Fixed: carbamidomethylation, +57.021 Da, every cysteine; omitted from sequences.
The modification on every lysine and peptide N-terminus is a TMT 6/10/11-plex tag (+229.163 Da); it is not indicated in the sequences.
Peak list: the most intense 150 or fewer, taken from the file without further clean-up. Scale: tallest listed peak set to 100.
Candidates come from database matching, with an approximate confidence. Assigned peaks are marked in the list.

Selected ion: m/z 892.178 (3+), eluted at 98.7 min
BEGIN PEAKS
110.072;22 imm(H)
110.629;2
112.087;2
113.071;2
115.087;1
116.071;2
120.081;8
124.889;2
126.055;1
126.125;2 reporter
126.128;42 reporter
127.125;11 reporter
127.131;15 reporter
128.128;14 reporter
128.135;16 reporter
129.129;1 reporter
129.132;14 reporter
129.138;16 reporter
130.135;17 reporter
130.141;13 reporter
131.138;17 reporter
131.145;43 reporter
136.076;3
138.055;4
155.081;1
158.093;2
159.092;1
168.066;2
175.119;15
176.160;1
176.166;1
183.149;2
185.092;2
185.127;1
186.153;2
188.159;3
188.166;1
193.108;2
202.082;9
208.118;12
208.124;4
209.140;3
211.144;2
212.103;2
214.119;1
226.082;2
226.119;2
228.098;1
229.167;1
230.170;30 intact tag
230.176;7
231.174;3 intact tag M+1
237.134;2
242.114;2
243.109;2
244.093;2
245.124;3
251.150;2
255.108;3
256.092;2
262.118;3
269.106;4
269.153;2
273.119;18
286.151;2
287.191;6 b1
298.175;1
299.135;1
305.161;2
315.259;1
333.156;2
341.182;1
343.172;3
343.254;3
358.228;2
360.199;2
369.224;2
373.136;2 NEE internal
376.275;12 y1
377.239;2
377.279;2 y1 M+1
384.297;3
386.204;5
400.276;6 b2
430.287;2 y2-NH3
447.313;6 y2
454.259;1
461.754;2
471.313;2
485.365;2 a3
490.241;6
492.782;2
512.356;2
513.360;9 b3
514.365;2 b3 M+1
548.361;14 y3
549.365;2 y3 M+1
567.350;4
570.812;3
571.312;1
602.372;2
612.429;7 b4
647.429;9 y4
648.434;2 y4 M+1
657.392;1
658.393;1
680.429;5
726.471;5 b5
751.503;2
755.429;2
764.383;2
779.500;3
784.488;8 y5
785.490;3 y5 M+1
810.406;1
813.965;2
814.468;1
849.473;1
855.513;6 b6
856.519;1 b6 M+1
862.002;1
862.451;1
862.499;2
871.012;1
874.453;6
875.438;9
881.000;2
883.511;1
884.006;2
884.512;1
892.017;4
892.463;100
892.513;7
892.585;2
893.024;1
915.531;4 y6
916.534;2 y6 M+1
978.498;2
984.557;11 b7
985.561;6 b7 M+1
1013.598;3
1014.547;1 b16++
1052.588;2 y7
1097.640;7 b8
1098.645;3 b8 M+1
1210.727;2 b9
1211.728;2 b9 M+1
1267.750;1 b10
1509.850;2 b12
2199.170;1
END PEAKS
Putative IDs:
#1 GLLVNEEILGNQIHMHVTAK | confident
Cleavages seen: 18 of 19 | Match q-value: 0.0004 | Protein's organism: Homo sapiens | Order not shown by the fragments: N11-Q12

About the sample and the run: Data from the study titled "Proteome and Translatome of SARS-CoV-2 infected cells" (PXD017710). Organism: Homo sapiens. Sample details: run type: fraction series; material: cells; fraction: 7. The proteins underwent trypsin digestion. Precursors were fragmented using HCD; instrument: Q Exactive HF.